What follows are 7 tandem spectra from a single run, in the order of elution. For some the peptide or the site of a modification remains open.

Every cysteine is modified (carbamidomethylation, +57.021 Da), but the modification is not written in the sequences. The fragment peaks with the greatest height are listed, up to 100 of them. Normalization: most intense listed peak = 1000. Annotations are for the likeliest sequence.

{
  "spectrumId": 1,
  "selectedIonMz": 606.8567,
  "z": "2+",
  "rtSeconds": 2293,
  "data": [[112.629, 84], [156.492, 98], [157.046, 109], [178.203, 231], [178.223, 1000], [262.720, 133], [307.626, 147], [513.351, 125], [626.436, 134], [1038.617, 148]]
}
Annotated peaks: 513.351 [y4] | 626.436 [y5]
Best hit: DQTK(gg)IPIKR (confidence 90%)

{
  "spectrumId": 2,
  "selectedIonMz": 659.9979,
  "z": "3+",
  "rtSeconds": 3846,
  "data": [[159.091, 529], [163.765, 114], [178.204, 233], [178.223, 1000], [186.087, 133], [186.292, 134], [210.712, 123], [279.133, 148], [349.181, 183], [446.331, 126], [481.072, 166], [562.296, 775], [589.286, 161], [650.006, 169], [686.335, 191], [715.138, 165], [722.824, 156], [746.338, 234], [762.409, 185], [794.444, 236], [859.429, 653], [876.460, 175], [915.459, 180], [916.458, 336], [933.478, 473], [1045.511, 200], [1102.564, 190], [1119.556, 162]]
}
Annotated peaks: 349.181 [y3] | 562.296 [y5] | 762.409 [y7] | 876.460 [y8] | 933.478 [y9] | 1119.556 [y10] | 746.338 [b5] | 859.429 [b6] | 1045.511 [b7] | 915.459 [y9-H2O] | 916.458 [y9-NH3] | 159.091 [imm W]
Best hit: K(gg)PQYDIWGNTVNVSSR (confidence 90%)

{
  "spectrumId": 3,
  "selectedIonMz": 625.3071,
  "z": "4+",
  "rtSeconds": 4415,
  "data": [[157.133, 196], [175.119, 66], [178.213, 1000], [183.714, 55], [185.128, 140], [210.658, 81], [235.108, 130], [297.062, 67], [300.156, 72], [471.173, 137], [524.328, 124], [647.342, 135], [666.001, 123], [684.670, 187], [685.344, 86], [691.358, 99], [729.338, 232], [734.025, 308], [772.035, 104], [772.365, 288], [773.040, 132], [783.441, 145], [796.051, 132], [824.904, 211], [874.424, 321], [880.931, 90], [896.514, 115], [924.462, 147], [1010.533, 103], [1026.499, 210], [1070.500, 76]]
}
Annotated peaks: 175.119 [y1] | 524.328 [y4] | 1010.533 [y7] | 647.342 [y9(2+)] | 824.904 [y12(2+)] | 924.462 [y14(2+)] | 1026.499 [y16(2+)] | 684.670 [y16(3+)] | 772.035 [y18(3+)] | 185.128 [b2] | 300.156 [b3] | 157.133 [a2]
Best hit: LADFGFAQHMSPWDEK(gg)HVLR (confidence 90%)

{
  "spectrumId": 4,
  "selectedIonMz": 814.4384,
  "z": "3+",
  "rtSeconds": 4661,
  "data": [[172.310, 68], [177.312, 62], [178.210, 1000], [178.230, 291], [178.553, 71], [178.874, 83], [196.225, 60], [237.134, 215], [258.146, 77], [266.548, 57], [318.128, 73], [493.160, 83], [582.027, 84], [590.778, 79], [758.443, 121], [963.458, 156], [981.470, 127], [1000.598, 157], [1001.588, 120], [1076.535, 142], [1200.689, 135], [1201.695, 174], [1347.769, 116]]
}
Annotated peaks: 758.443 [y6] | 1000.598 [y7] | 1200.689 [y9] | 1347.769 [y10] | 237.134 [b2] | 981.470 [b9] | 258.146 [y2-NH3] | 963.458 [b9-H2O] | 1076.535 [b10-H2O] | 1201.695 [y9 M+1]
Best hit: VHQLEDTASIFSLK(gg)EIQLQK (confidence 90%)

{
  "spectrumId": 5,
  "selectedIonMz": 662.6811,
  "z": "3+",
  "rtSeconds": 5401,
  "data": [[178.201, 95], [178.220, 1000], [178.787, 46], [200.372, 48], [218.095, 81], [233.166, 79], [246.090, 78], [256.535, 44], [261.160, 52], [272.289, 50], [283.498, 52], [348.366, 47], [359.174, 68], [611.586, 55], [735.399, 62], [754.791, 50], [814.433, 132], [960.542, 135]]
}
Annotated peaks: 960.542 [y7] | 814.433 [y12(2+)] | 246.090 [b2] | 359.174 [b3] | 218.095 [a2]
Best hit: NMIPVNK(gg)DPILEFWR (confidence 60%)

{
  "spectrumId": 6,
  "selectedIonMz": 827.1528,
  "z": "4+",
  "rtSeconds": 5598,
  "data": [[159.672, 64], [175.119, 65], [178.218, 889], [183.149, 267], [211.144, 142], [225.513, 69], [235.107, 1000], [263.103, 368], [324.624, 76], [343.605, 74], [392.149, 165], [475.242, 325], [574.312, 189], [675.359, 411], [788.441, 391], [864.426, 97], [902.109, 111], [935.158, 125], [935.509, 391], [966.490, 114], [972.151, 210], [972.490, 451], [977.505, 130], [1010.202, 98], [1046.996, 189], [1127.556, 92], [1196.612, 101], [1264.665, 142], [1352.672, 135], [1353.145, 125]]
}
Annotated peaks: 175.119 [y1] | 475.242 [y4] | 574.312 [y5] | 675.359 [y6] | 788.441 [y7] | 935.509 [y8] | 1046.996 [y17(2+)] | 1352.672 [y22(2+)] | 902.109 [y22(3+)] | 972.151 [y24(3+)] | 263.103 [b2] | 392.149 [b3] | 235.107 [a2] | 183.149 [internal PI-CO] | 211.144 [internal PI] | 972.490 [y24(3+) M+1]
Best hit: DFEPILEQQIHQDDFGESK(gg)FITVGWGR (confidence 90%)

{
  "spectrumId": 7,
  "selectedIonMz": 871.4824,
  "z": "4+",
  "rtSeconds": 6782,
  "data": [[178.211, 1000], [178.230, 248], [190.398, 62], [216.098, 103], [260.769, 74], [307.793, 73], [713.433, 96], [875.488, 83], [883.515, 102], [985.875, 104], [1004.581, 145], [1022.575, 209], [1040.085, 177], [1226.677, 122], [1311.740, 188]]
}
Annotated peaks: 713.433 [y6] | 883.515 [y16(2+)] | 1004.581 [y17(2+)] | 1040.085 [y18(2+)] | 1226.677 [y21(2+)] | 1311.740 [y23(2+)] | 216.098 [b2]
Best hit: TNSVQAFLGLEMLAK(gg)QLEALGLAEKPQLVTR (confidence 55%)

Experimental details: Species: Homo sapiens. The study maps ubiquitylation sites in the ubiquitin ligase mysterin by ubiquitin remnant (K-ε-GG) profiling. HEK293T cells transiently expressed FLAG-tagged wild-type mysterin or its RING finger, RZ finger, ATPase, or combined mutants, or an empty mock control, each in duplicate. Recorded for this sample: strain: HEK293T; material: cells; genotype: mysterin RING finger mutant (H4014N) overexpression; extract: K-ε-GG ubiquitin remnant peptide enrichment. The peptides come from proteins digested with trypsin. Note that the data were acquired on Orbitrap Fusion Lumos with HCD fragmentation.